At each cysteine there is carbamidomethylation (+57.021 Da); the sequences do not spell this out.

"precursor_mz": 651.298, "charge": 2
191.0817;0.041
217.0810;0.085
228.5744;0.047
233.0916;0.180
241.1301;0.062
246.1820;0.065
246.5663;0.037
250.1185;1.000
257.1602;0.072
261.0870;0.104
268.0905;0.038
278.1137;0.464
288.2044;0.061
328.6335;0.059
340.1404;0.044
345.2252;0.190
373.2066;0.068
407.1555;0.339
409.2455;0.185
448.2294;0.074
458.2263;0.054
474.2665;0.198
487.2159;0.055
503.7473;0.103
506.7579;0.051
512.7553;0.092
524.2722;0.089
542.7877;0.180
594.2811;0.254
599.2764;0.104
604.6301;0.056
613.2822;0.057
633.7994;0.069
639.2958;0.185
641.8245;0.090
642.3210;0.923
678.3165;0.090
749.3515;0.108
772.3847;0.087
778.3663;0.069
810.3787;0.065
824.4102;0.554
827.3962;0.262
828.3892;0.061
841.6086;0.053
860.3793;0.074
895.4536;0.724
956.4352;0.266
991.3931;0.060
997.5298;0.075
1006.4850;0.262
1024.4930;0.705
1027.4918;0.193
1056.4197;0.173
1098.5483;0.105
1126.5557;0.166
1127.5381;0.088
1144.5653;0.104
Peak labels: 246.1820 -> y2; 250.1185 -> a2; 257.1602 -> int(AGK); 261.0870 -> b2-NH3; 278.1137 -> b2; 407.1555 -> b3; 409.2455 -> y3; 448.2294 -> y8++; 503.7473 -> y9-H2O++; 512.7553 -> y9++; 524.2722 -> y4; 594.2811 -> y10++; 639.2958 -> y5; 824.4102 -> y7; 895.4536 -> y8; 1006.4850 -> y9-H2O; 1024.4930 -> y9; 1056.4197 -> b9
Interpretation: NYEAGKDDYVK - 90%
Modified residues: none | Calculated mass: 1300.5935 Da | Explained intensity: 54% | Bond coverage: 8 of 10 | Protein: Glutathione S-transferase P (GSTP1, P09211) | Order not fixed by the main ion series: G5-K6, V10-K11

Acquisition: Species of origin: Homo sapiens. These are HCD spectra.